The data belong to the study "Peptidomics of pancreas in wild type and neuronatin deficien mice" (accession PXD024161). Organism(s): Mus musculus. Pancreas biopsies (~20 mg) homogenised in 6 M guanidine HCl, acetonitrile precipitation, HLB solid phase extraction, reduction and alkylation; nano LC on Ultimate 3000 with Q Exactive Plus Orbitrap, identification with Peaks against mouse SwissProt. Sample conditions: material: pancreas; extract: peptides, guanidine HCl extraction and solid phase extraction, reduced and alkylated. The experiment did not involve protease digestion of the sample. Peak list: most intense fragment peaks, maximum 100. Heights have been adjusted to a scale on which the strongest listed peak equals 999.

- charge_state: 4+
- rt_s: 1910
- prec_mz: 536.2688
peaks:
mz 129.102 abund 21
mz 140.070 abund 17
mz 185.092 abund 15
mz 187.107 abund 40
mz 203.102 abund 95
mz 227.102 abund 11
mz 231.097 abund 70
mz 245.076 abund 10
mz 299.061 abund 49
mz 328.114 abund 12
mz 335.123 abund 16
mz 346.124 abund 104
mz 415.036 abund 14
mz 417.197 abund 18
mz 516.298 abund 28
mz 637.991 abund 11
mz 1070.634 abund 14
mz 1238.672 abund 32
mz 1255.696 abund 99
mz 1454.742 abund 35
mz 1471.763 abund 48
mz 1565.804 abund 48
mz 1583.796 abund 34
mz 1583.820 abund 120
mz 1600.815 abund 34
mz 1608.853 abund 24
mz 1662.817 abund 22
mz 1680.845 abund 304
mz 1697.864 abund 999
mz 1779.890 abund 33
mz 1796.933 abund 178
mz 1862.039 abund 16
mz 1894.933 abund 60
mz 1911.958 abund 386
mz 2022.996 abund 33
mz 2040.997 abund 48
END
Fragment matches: y4 = 516.298; y12 = 1255.696; y14 = 1471.763; y15 = 1600.815; y16 = 1697.864; y17 = 1796.933; y18 = 1911.958; y18+++ = 637.991; y19 = 2040.997; b2 = 231.097; b3 = 346.124; y12-NH3 = 1238.672; y14-NH3 = 1454.742; y15-NH3 = 1583.796; y16-NH3 = 1680.845; y17-NH3 = 1779.890; y18-NH3 = 1894.933; y19-H2O = 2022.996; b3-H2O = 328.114; a2 = 203.102; int PE = 227.102; int ED = 245.076
Putative IDs: {"TEDVPETDARVVGGAEARRN": "90%"}
Modifications: none
Share of listed intensity explained: 86%
Bonds covered: 8 of 19
Protein: Chymotrypsin-like elastase family member 1 (Cela1, Q91X79)
Residues: 17-36
Taxon: Mus musculus
Measured neutral mass: 2141.046 Da
Order not shown by the fragments: T7-D8, A9-E16, A17-N20